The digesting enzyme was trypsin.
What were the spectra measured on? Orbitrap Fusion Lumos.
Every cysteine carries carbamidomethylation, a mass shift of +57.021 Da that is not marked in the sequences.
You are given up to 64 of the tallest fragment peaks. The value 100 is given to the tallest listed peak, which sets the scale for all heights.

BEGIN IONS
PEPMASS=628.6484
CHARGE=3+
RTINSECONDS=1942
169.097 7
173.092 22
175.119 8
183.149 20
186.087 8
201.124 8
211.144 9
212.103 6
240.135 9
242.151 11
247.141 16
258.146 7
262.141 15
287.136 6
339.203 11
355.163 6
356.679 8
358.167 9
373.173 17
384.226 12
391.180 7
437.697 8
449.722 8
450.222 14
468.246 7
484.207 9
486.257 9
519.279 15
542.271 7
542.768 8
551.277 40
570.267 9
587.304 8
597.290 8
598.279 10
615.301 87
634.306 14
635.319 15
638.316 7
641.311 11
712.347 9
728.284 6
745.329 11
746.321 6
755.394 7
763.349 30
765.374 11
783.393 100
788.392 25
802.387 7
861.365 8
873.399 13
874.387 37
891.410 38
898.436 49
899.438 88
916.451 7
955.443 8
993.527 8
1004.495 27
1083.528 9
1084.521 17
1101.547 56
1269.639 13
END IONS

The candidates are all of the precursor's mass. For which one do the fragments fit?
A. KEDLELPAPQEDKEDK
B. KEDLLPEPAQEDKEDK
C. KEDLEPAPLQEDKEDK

Answer: C (KEDLEPAPLQEDKEDK). A count of matched b and y ions gives 13 for A, 10 for B and 19 for C.

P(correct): 0.99
Peak labels: int(PA) 169.10, int(PL-CO) 183.15, int(PL) 211.14, b2-H2O 240.14, int(LQ) 242.15, b2 258.15, y2 262.14, int(PLQ) 339.20, b3-H2O 355.16, b6²⁺ 356.68, b3 373.17, y3 391.18, y7-NH3²⁺ 437.70, b4-H2O 468.25, b4 486.26, y4 519.28, y9-H2O²⁺ 542.27, y9-NH3²⁺ 542.77, y9²⁺ 551.28, a5 587.30, b5-H2O 597.29, b5-NH3 598.28, b5 615.30, y5 634.31, y11²⁺ 635.32, b6 712.35, y6-NH3 746.32, a7 755.39, y6 763.35, b7-H2O 765.37, b7 783.39, y7-H2O 873.40, y7-NH3 874.39, y7 891.41, b9 993.53, y8 1004.50, y9-H2O 1083.53, y9-NH3 1084.52, y9 1101.55, y11 1269.64